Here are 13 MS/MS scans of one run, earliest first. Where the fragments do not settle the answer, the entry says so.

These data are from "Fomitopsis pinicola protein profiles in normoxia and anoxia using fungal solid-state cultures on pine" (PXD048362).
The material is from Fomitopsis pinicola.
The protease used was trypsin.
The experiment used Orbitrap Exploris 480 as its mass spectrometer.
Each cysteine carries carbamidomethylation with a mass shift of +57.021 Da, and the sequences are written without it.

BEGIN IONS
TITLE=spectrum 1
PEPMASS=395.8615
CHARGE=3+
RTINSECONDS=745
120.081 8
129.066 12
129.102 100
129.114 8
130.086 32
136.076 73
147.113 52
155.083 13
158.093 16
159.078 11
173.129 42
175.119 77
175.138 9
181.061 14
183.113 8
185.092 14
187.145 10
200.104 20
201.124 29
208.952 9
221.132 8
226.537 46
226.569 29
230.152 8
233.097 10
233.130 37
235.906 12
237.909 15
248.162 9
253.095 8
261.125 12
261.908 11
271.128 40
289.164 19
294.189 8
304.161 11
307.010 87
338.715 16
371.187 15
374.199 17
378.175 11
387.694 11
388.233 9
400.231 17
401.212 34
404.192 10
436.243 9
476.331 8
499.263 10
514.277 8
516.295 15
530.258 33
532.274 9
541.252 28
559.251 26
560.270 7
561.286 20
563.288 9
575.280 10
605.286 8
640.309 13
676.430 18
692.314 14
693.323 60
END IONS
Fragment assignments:
175.119,y1
271.128,y4 2+
541.252,y4
289.164,y2
158.093,y1-NH3
371.187,y6 2+
640.309,y5
404.192,y3
129.114,imm R
Call: QDSLTVHDNR at M+1
Conf.: confident
Molecular formula: C47H77N17O19
Order not fixed by the main ion series: Q1-L4

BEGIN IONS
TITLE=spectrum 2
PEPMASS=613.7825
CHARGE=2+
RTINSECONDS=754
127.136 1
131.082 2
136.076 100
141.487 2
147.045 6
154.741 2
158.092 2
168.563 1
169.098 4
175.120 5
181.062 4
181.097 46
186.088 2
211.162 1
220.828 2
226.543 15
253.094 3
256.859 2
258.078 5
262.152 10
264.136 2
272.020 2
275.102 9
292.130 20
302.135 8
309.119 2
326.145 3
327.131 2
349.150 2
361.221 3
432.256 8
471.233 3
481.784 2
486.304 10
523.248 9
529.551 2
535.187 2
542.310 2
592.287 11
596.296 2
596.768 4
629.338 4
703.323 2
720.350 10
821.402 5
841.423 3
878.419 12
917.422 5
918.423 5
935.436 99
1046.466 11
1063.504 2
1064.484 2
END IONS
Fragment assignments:
136.076,imm Y
935.436,y9
292.130,b2
878.419,y8
592.287,y5
1046.466,y10-NH3
262.152,y2
720.350,y6
275.102,b2-NH3
523.248,y10-H2O 2+
432.256,y4
175.120,y1
918.423,y9-NH3
917.422,y9-H2O
821.402,y7
361.221,y3
158.092,y1-NH3
349.150,b3
703.323,y6-NH3
264.136,a2
186.088,int. QG
1063.504,y10
Call: YQGGTQCAVSR
Conf.: leaning

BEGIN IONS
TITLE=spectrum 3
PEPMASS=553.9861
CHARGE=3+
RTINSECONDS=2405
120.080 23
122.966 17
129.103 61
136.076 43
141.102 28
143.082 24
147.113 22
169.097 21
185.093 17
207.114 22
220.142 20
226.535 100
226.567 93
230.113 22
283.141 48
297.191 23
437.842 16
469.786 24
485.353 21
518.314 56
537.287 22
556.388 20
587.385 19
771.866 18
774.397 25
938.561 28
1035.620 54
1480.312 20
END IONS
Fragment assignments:
129.103,y1-H2O
518.314,y10 2+
1035.620,y10
283.141,int. PAN
938.561,y9
143.082,b2
469.786,y9 2+
230.113,b3
147.113,y1
485.353,y4
556.388,y5
Call: AASLPANPPADVAPLKK
Conf.: fairly confident
Molecular formula: C75H126N20O22
Peptide ends: one end was not made by the enzyme
Order not fixed by the main ion series: L4-N7, P9-V12, P14-K16

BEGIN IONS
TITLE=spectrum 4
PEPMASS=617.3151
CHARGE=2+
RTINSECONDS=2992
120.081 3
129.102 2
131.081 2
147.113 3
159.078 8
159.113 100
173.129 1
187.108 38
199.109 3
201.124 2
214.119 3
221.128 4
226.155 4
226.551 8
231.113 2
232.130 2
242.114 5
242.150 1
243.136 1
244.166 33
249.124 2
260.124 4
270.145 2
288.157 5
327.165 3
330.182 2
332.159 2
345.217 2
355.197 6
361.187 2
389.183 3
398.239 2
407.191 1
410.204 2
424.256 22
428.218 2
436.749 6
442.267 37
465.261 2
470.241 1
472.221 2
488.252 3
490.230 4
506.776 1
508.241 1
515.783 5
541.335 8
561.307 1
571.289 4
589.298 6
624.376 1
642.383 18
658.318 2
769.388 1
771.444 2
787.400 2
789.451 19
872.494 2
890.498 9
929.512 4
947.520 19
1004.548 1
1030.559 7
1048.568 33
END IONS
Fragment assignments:
159.113,a2
187.108,b2
244.166,y2
288.157,b3
226.155,y2-H2O
490.230,int. PAYAS
147.113,y1
129.102,y1-H2O
270.145,b3-H2O
428.218,y4-H2O
332.159,int. PAY
787.400,b8
769.388,b8-H2O
Call: VSTPPAYASDPK at M+1
Conf.: doubtful

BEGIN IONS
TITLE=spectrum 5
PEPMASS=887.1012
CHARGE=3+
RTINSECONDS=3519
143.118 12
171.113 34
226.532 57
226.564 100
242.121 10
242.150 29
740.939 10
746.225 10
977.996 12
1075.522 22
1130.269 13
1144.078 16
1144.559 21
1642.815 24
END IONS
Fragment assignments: nothing assigned
Call: unknown

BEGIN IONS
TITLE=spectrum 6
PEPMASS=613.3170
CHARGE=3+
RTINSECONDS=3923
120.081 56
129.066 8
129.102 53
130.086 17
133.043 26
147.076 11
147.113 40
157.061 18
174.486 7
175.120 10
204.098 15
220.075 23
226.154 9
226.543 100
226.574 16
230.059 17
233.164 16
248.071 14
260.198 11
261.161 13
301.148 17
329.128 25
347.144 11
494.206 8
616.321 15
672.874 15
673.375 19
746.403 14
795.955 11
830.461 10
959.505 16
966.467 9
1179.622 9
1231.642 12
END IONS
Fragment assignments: nothing assigned
Call: unknown

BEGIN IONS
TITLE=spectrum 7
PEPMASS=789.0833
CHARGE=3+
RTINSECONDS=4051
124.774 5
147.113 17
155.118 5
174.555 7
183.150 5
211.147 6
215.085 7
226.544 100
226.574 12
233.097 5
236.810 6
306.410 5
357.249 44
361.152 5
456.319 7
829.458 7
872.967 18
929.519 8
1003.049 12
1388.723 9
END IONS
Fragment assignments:
357.249,y3
872.967,y16 2+
147.113,y1
1003.049,y18 2+
929.519,y17 2+
215.085,int. MT-H2O
456.319,y4
829.458,y15 2+
361.152,b4
233.097,int. MT
Call: GAMTFISQGARPNYQSSLVPLK
Conf.: fairly confident
Molecular formula: C105H169N29O31S
Peptide ends: one end was not made by the enzyme
Order not fixed by the main ion series: G1-T4, Q8-L18, P20-L21

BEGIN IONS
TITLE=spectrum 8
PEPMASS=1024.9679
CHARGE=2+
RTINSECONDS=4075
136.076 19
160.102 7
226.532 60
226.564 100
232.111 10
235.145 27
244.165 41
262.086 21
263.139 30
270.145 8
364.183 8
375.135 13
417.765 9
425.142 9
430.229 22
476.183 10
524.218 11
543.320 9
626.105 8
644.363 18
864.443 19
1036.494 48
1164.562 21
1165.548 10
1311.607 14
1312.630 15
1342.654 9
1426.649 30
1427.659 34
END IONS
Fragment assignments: nothing assigned
Call: no confident match

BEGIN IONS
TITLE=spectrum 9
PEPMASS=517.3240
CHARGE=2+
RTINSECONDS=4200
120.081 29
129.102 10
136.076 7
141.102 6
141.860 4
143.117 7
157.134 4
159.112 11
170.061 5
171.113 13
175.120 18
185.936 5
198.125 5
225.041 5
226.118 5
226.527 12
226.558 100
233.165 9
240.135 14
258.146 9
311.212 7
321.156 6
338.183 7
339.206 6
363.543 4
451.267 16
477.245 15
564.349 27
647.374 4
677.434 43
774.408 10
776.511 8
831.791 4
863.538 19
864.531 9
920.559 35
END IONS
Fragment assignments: nothing assigned
Call: no confident match

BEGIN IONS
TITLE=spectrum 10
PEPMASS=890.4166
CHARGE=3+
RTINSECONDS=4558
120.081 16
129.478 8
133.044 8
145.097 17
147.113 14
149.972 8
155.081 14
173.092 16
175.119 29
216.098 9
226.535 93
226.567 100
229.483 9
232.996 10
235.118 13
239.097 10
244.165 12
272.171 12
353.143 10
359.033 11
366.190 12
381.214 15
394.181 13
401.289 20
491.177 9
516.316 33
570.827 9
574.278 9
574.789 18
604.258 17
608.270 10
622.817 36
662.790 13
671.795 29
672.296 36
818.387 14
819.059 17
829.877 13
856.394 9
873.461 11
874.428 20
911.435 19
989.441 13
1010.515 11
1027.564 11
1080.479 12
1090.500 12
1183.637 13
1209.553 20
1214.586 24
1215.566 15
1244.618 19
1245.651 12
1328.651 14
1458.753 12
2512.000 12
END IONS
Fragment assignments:
622.817,y11 2+
175.119,y1
1244.618,y11
911.435,y8
120.081,imm F
1010.515,y9
353.143,b4-NH3
574.278,y10 2+
216.098,b2
Call: TNPGPLEN[+0.9840]MLNQDPHVQSSVMFGR
Conf.: doubtful
Also possible: TNPGPLENMLN[+0.9840]QDPHVQSSVMFGR [doubtful]; TNPGPLENMLNQ[+0.9840]DPHVQSSVMFGR [doubtful]; TN[+0.9840]PGPLENMLNQDPHVQSSVMFGR [doubtful]

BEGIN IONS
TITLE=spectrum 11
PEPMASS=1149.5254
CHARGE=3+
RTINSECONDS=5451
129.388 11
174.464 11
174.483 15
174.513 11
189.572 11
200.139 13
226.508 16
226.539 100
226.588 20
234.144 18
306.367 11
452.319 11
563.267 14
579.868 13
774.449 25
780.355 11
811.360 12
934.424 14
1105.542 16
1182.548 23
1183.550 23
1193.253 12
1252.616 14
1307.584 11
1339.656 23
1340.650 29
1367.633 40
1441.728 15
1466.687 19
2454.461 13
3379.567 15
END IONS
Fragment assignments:
1367.633,y13
1183.550,y10 M+1
1182.548,y10
1466.687,y14
234.144,y2
563.267,y5
934.424,y8
1307.584,b12
Call: VGISFVSEEQACQNAETEVGGATFEEIEAESK at M+1
Conf.: tentative

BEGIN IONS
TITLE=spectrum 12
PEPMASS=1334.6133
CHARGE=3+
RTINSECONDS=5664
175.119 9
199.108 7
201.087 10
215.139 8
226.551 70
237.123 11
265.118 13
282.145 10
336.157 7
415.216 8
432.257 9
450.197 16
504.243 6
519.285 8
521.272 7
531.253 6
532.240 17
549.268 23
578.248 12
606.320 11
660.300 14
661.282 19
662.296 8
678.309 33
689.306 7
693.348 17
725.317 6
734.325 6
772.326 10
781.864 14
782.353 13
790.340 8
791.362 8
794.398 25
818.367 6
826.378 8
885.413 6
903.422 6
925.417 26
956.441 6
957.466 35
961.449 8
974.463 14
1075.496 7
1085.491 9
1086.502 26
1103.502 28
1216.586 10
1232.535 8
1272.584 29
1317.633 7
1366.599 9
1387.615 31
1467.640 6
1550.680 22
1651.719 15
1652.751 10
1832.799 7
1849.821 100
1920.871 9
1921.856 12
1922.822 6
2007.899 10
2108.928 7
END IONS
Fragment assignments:
1849.821,y16
957.466,y9
678.309,b6
1387.615,y12
1272.584,y11
1086.502,y10
925.417,y16 2+
794.398,y8
549.268,b5
1550.680,y13
661.282,b6-NH3
693.348,y7
532.240,b5-NH3
450.197,b4
1651.719,y14
660.300,b6-H2O
265.118,b2
578.248,int. PTTYN[+0.9840]
237.123,a2
606.320,y6
2007.899,y18
201.087,int. AE
175.119,y1
1366.599,b14
432.257,y4
1920.871,y17
415.216,int. TLAE
826.378,y14 2+
519.285,y5
215.139,int. TL
1832.799,y16-NH3
199.108,int. PT
336.157,b3
521.272,a5
2108.928,y19
1467.640,b15
531.253,b5-H2O
Call: TYANVEPTSGASGMTLAEITSAPTTYN[+0.9840]WEYTSSSSGLR
Conf.: confident
Molecular formula: C172H261N43O65S
Order not fixed by the main ion series: T1-Y2, P7-M14, L16-I19, P23-T24, S35-L37

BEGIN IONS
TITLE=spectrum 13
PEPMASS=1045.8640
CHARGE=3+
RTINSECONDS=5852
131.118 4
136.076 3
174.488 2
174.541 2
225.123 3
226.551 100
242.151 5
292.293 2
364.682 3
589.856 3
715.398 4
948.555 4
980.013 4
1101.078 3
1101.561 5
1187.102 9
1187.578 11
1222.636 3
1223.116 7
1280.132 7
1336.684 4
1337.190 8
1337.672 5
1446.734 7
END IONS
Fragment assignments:
1187.102,y23 2+
1337.190,y26 2+ M+1
1280.132,y25 2+
1446.734,y28 2+
242.151,b2
715.398,y14 2+
980.013,y19 2+
1336.684,y26 2+
1222.636,y24 2+
1101.078,y21 2+
136.076,imm Y
225.123,b2-NH3
Call: LQGYLDAGDLELTEADIEAIDAAGLTGSRR at M+2
Conf.: fairly confident
Molecular formula: C133H217N37O50
Order not fixed by the main ion series: L1-Q2, G3-Y4, G8-D9, L10-E11, L12-D16, I17-R30